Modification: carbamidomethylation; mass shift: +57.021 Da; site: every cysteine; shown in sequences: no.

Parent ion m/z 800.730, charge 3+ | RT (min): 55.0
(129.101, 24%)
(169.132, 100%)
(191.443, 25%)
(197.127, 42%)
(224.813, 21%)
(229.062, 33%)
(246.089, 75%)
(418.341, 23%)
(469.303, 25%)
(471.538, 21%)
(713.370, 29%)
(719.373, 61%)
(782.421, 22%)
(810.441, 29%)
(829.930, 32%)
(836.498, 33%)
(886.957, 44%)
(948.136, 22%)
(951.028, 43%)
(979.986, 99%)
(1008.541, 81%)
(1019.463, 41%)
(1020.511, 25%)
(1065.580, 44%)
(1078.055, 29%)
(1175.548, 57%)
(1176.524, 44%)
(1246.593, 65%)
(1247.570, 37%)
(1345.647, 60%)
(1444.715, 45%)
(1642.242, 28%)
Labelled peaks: [(1019.463, "y8+"), (1175.548, "y10+ +GV"), (1246.593, "y11+ +A"), (1345.647, "y12+ +V"), (1444.715, "y13+ +V"), (829.930, "y15++ +TL"), (886.957, "y16++ +N"), (979.986, "y17++ +W"), (1078.055, "y19++ +PV"), (246.089, "b2+ +MN"), (129.101, "y1-H2O+"), (1020.511, "y18-H2O++"), (229.062, "b2-NH3+"), (169.132, "internal-PV-CO"), (197.127, "internal-PV")]
Interpretation: MNPVWNTLVVAGVEEEEKNNK (strong)
Modified residues: none
Theoretical neutral mass: 2399.1791 Da
Intensity explained: 57%
Cleavages seen: 9 of 20
Protein match: Proteasome subunit beta (pbs-7, P90868)
Residues: 110-130
Order taken from the database: M1-N2, P3-V4, T7-L8, G12-V13, E14-K21

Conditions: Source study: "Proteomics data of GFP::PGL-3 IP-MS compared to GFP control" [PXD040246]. The sample is from Caenorhabditis elegans. The sample: material: embryos; treatment: heat stress (26 °C); extract: GFP-Trap immunoprecipitation. Protease used: trypsin. Spectra from Orbitrap Exploris 480, fragmentation method HCD.